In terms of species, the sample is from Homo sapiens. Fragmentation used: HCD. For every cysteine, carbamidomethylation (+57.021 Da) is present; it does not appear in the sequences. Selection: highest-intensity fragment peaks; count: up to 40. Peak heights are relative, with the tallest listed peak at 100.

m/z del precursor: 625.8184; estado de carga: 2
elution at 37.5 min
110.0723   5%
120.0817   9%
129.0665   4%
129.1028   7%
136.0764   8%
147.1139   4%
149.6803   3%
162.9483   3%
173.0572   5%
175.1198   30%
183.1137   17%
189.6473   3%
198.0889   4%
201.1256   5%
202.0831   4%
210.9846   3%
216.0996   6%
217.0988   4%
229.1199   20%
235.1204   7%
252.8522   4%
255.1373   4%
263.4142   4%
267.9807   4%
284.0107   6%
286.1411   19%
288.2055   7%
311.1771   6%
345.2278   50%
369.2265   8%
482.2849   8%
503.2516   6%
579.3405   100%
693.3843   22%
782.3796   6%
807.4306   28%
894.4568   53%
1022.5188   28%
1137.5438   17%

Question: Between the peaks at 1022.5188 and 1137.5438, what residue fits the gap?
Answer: The observed gap, 115.0250, agrees with the residue mass of aspartate (D), 115.0269.

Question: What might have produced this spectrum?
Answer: LDGASNNPHGLR
Estimated probability: 0.99

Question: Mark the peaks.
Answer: 579.3405 y5 | 894.4568 y8 | 345.2278 y3 | 175.1198 y1 | 807.4306 y7 | 1022.5188 y10 | 693.3843 y6 | 229.1199 b2 | 286.1411 b3 | 1137.5438 y11 | 482.2849 y4 | 235.1204 internal PH | 288.2055 y2 | 216.0996 internal GAS | 503.2516 y10-NH3 2+ | 173.0572 internal DG | 110.0723 H immonium | 201.1256 a2 | 198.0889 internal GAS-H2O | 202.0831 internal SN | 129.0665 internal GA

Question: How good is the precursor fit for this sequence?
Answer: Compared with the calculated m/z (625.8154), the error amounts to +4.7 ppm.

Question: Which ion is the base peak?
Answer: m/z 579.3405 is identified as y5, representing the last 5 residues (PHGLR), charge 1+.

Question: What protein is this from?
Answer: Melanoma-associated antigen B10 (MAGEB10, Q96LZ2), residues 54 to 65.

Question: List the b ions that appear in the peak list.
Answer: b2 and b3.